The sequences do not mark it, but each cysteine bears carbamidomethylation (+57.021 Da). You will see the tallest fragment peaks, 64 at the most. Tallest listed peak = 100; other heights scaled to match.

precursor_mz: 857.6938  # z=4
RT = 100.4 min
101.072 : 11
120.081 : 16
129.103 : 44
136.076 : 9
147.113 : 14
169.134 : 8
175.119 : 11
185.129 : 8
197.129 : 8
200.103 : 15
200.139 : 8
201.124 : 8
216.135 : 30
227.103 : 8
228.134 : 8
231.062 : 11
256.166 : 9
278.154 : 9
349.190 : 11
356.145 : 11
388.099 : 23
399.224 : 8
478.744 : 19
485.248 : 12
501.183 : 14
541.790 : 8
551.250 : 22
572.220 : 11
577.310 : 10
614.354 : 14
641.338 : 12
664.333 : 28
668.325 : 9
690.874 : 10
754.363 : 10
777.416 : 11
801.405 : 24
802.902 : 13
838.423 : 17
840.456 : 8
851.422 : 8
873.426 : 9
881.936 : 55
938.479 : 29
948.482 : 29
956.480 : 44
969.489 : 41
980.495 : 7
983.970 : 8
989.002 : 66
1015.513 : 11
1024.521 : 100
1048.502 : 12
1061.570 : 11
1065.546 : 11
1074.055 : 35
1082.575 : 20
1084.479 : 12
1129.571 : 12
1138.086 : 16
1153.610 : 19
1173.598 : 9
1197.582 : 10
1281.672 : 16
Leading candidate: SKPVTTPEEIAQVATISANGDKEIGNIISDAMK
Certainty: 99%
Molecular formula: C146H247N39O53S
Precursor mass error: -2.7 ppm
Cleavages seen: 20 of 32
Species: Homo sapiens
Neutral mass: 3426.746 Da
Residues whose order the peaks leave open: S1-K2, P3-T6, P7-E9, N19-E23, G25-N26, S29-D30
Ion assignments: 1024.521 [y20 2+], 989.002 [y19 2+], 881.936 [y17 2+], 129.103 [y1-H2O], 969.489 [b9], 1074.055 [y21 2+], 216.135 [b2], 948.482 [y9], 938.479 [y18 2+], 664.333 [y6], 551.250 [y5], 1082.575 [b10], 1153.610 [b11], 838.423 [y16 2+], 1281.672 [b12], 1138.086 [y22 2+], 200.103 [internal AQ], 147.113 [y1], 614.354 [b6], 802.902 [y15 2+], 485.248 [b9 2+], 1129.571 [y22-NH3 2+], 641.338 [b12 2+], 349.190 [y3], 1015.513 [y20-H2O 2+], 777.416 [y7], 356.145 [internal PEE], 1065.546 [b10-NH3], 101.072 [immonium Q], 1061.570 [y10], 690.874 [b13 2+], 577.310 [b11 2+], 668.325 [internal PEEIAQ], 1173.598 [y23 2+], 278.154 [y2], 873.426 [y17-NH3 2+], 197.129 [internal PV], 185.129 [internal IA], 200.139 [internal QV-CO], 399.224 [internal PVTT], 227.103 [internal PE], 541.790 [b10 2+], 169.134 [internal PV-CO], 228.134 [internal QV], 201.124 [internal VT], 980.495 [y19-NH3 2+]

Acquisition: This one is from Homo sapiens. The sample: material: kidney tissue; method: LC-MS/MS, Q Exactive HF. Fragmented by HCD.